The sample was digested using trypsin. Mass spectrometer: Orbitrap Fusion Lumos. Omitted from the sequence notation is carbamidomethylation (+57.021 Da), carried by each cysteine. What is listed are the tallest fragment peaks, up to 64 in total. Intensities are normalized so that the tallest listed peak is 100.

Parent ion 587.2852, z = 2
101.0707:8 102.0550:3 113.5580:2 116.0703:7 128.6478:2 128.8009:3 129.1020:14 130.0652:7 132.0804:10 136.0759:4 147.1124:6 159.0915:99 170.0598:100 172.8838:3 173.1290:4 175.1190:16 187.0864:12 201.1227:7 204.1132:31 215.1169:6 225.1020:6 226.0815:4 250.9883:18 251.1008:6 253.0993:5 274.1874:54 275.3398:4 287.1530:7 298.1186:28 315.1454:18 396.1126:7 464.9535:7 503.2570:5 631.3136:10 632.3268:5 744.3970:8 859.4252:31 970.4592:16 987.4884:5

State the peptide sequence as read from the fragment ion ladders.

Charge 2+ and m/z 587.2852 put the neutral mass of the precursor at 1172.556 Da.

Take water plus a proton (19.018) as the start and read the y series from the C-terminus:
y1 175.1190: +156.1012 = R
y2 274.1874: +99.0684 = V
y4 503.2570: +229.0696 = a gap, perhaps D + N
y5 631.3136: +128.0566 = Q
y6 744.3970: +113.0834 = L/I
y7 859.4252: +115.0282 = D
y8 987.4884: +128.0632 = Q
From the last y ion up to MH+: 186.07 = W

The steps fix WQDLQ<229.0696>VR, where a mass stands for residues that they leave open. Each L may be isoleucine.

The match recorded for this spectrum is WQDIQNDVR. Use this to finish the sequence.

Gap 229.0696 -> ND (229.070)
The whole peptide comes to 1172.557 Da, against 1172.556 measured.

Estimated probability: 0.99
Identified fragments:
m/z 159.0915: immonium W
m/z 274.1874: y2
m/z 859.4252: y7
m/z 298.1186: b2-NH3
m/z 315.1454: b2
m/z 970.4592: y8-NH3
m/z 175.1190: y1
m/z 631.3136: y5
m/z 101.0707: immonium Q
m/z 744.3970: y6
m/z 287.1530: a2
m/z 987.4884: y8
m/z 503.2570: y4